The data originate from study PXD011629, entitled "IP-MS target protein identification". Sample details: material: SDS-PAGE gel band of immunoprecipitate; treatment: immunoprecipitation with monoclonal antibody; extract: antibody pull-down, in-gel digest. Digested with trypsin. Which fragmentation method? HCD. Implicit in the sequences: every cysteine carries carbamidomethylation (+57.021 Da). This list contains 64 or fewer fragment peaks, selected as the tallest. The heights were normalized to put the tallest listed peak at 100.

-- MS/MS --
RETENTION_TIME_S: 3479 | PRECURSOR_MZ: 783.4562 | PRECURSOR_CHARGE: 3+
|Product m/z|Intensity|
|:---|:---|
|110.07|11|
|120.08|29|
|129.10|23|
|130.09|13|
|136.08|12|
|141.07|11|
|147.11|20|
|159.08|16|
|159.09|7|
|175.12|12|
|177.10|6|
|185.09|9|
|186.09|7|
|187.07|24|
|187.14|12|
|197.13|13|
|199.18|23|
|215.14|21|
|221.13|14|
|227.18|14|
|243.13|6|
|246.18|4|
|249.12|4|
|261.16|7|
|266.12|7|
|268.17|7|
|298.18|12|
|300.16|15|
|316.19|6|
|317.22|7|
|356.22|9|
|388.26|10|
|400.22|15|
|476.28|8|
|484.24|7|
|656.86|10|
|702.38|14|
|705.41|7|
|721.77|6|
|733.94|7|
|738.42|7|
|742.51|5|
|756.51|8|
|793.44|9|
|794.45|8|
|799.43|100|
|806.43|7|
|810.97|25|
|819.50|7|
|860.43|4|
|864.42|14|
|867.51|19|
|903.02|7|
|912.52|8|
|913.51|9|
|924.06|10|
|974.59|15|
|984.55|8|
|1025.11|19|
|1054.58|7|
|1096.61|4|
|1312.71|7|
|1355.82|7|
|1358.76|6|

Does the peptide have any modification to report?
Modifications to report: none.

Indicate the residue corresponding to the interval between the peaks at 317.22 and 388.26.
The match is alanine (A): gap 71.04, residue mass 71.04.

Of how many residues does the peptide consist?
Its length is 21 residues.

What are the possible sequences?
GELTTLIHQLQEKDKLLAAVK
Estimated probability: 0.99

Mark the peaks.
810.97 y14++; 187.07 b2; 129.10 y1-H2O; 147.11 y1; 867.51 y15++; 1025.11 y18++; 159.08 a2; 300.16 b3; 974.59 y17++; 130.09 y1-NH3; 298.18 internal LTT-H2O; 110.07 imm H; 924.06 y16++; 388.26 y4; 317.22 y3; 484.24 b5-H2O; 733.94 y13-NH3++; 1355.82 y12; 316.19 internal LTT; 742.51 y7; 246.18 y2

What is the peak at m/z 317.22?
m/z 317.22 represents y3, namely the last 3 residues (AVK), charge 1+.

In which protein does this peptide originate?
Kinectin (KTN1, Q86UP2, Homo sapiens), residues 325 to 345.

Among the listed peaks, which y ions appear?
y1, y2, y3, y4, y7, y12, y14, y15, y16, y17 and y18.